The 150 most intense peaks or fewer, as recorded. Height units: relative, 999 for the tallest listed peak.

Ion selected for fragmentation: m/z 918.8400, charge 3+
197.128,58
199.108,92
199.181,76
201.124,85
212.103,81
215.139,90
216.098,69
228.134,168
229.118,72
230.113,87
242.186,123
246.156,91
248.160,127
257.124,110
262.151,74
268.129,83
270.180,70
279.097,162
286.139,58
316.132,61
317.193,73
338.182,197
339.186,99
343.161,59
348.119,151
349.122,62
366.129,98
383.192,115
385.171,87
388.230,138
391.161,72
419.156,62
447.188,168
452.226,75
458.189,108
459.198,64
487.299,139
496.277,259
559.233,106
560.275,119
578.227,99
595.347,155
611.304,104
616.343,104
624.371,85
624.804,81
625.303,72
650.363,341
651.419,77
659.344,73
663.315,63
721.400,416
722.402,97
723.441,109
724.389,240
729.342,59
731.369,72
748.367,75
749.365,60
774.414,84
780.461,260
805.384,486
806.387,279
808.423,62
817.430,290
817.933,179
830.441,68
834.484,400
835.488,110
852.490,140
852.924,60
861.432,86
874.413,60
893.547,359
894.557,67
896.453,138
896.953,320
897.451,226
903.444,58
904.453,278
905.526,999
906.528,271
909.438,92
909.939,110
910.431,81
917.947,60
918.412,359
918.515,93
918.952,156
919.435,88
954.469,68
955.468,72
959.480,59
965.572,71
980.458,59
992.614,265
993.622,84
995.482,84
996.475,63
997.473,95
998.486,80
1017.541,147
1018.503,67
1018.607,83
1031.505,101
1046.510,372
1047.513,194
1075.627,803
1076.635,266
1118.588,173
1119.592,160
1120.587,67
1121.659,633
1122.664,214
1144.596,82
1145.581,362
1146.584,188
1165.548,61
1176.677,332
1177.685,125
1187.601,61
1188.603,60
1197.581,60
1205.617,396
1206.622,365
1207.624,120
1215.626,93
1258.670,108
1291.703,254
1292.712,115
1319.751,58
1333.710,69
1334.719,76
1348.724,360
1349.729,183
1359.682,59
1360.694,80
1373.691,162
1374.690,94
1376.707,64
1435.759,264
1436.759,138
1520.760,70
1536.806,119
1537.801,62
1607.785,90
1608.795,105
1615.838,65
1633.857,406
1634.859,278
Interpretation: GVLKPGVELVEPTSGN[Deamidated]TGIALAYVAAAR
Assignment confidence: 0.98
Explained intensity: 48% | Bond coverage: 21 of 27
Ion assignments:
* 199.108 = int PT
* 201.124 = int VE-CO
* 229.118 = int VE
* 242.186 = a3+
* 246.156 = y2+
* 268.129 = int GVE-H2O
* 270.180 = b3+
* 286.139 = int GVE
* 317.193 = y3+
* 343.161 = int PTSG
* 383.192 = int PGVE
* 388.230 = y4+
* 458.189 = int PTSGN[Deamidated]
* 487.299 = y5+
* 496.277 = int PGVEL
* 559.233 = int PTSGN[Deamidated]T
* 595.347 = int PGVELV
* 650.363 = y6+
* 651.419 = b7+
* 721.400 = y7+
* 722.402 = y7+ isotope
* 780.461 = b8+
* 808.423 = y17-H2O++
* 817.430 = y17++
* 817.933 = y17++ isotope
* 834.484 = y8+
* 835.488 = y8+ isotope
* 893.547 = b9+
* 894.557 = b9+ isotope
* 905.526 = y9+
* 906.528 = y9+ isotope
* 992.614 = b10+
* 993.622 = b10+ isotope
* 1018.607 = y10+
* 1075.627 = y11+
* 1076.635 = y11+ isotope
* 1121.659 = b11+
* 1122.664 = b11+ isotope
* 1176.677 = y12+
* 1177.685 = y12+ isotope
* 1291.703 = y13+
* 1292.712 = y13+ isotope
* 1319.751 = b13+
* 1348.724 = y14+
* 1349.729 = y14+ isotope
* 1435.759 = y15+
* 1436.759 = y15+ isotope
* 1536.806 = y16+
* 1537.801 = y16+ isotope
* 1615.838 = y17-H2O+
* 1633.857 = y17+
* 1634.859 = y17+ isotope

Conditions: Protein cleavage by trypsin. Spectra were recorded on Q Exactive HF using HCD fragmentation.